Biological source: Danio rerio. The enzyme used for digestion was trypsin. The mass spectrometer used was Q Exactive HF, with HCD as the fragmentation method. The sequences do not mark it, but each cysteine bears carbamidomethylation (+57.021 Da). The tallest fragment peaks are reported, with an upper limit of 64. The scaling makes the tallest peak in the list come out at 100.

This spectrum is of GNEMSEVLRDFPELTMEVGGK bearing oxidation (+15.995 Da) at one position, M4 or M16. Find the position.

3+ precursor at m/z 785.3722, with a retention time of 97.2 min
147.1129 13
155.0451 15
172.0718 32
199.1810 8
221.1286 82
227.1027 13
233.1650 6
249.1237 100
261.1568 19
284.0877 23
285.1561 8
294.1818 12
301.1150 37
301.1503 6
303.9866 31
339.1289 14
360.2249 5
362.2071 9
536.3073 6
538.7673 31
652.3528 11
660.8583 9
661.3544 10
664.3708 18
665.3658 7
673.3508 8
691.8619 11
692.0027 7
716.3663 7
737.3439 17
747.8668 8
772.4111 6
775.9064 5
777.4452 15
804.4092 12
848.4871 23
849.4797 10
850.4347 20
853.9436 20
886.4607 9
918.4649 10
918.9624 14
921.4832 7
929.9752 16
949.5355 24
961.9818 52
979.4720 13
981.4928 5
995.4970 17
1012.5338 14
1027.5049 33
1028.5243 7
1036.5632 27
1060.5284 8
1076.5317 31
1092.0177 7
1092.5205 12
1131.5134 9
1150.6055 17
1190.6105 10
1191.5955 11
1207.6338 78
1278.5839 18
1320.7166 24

Localized to M16: GNEMSEVLRDFPELTM[+15.9949]EVGGK. y10++ at 538.7673, y17++ at 961.9818 and y10 at 1076.5317 can be matched with the modification on M16, but not with it on M4.

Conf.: 99%
Annotated peaks: y1 = 147.1129, y3 = 261.1568, y4 = 360.2249, y7 = 737.3439, y8 = 850.4347, y9 = 979.4720, y10 = 1076.5317, y10++ = 538.7673, y13++ = 747.8668, y14++ = 804.4092, y15++ = 853.9436, y16++ = 918.4649, y17++ = 961.9818, y18++ = 1027.5049, y19++ = 1092.0177, b2 = 172.0718, b3 = 301.1150, b10 = 1131.5134, b11 = 1278.5839, y7-CH4SO = 673.3508, y10-CH4SO = 1012.5338, y14-CH4SO++ = 772.4111, y16-CH4SO++ = 886.4607, y18-CH4SO++ = 995.4970, b2-NH3 = 155.0451, b3-NH3 = 284.0877, y16++ isotope = 918.9624, y19++ isotope = 1092.5205